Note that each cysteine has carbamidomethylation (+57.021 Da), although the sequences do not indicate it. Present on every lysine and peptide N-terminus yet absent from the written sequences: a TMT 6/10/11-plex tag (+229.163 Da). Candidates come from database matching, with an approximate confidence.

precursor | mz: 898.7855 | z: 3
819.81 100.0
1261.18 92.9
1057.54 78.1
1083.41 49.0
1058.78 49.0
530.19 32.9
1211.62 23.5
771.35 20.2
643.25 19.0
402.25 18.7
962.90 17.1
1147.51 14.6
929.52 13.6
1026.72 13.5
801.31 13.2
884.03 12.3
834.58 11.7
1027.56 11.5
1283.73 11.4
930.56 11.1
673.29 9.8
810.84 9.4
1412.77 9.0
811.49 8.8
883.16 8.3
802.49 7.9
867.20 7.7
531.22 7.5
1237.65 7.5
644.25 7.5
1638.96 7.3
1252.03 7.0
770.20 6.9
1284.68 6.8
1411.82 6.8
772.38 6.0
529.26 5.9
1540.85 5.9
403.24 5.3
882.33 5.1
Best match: ADEQQQQPEQQQQQQLQQVR
P(correct): 99%
Chemical formula: C107[13C]4H181N36[15N]O41
Calculated mass: 2693.3320 Da
Precursor mass error: +1.0 ppm
Bonds covered: 10 of 19
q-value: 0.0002
Protein's organism: Paratrimastix pyriformis
Residues whose order the peaks leave open: A1-Q4, E9-Q12, Q18-R20
Labelled peaks:
819.81 100.0 <y13 2+>
1261.18 92.9 <?>
1057.54 78.1 <b7>
1083.41 49.0 <b16 2+>
1058.78 49.0 <?>
530.19 32.9 <y4>
1211.62 23.5 <?>
771.35 20.2 <y6>
643.25 19.0 <y5>
402.25 18.7 <y3>
962.90 17.1 <b14 2+>
1147.51 14.6 <b17 2+>
929.52 13.6 <b6>
1026.72 13.5 <b15 2+>
801.31 13.2 <b5>
884.03 12.3 <?>
834.58 11.7 <b12 2+>
1027.56 11.5 <?>
1283.73 11.4 <y10 or b9>
930.56 11.1 <?>
673.29 9.8 <b4>
810.84 9.4 <y13-H2O 2+ or y13-NH3 2+>
1412.77 9.0 <?>
811.49 8.8 <?>
883.16 8.3 <y14 2+>
802.49 7.9 <b5 13C>
867.20 7.7 <?>
531.22 7.5 <y4 13C>
1237.65 7.5 <?>
644.25 7.5 <y5 13C>
1638.96 7.3 <?>
1252.03 7.0 <?>
770.20 6.9 <?>
1284.68 6.8 <?>
1411.82 6.8 <?>
772.38 6.0 <y6 13C>
529.26 5.9 <b7 2+>
1540.85 5.9 <y12>
403.24 5.3 <y3 13C>
882.33 5.1 <y7-NH3>

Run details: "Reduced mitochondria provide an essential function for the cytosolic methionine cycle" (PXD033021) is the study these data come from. Source species: Paratrimastix pyriformis. Experimental condition: material: cells; tmt channels: differential centrifugation subcellular fractions (LOPIT). Protein cleavage by trypsin. Acquisition: CID on Orbitrap Fusion. Fragment masses are of low resolution, good to about 0.5 m/z.